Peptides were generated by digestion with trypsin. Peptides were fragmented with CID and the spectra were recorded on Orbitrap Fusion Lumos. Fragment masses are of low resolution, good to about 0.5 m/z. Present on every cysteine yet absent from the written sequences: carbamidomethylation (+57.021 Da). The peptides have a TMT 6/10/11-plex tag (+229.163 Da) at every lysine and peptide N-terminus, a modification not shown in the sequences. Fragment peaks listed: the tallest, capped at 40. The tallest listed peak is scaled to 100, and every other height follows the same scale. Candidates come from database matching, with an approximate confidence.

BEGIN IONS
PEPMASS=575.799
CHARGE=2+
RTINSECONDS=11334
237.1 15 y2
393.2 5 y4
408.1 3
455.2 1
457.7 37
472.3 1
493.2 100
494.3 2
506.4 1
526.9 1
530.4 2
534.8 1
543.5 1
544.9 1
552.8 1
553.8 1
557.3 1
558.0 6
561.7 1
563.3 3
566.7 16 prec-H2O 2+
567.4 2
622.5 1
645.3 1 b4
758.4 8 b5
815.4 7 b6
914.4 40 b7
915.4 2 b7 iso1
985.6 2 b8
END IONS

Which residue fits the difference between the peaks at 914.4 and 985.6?
The residue matching the gap of 71.2 is alanine (A), residue mass 71.0.

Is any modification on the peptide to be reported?
No modifications to list.

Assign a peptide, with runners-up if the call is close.
NGEDLGVAF (confidence 99%)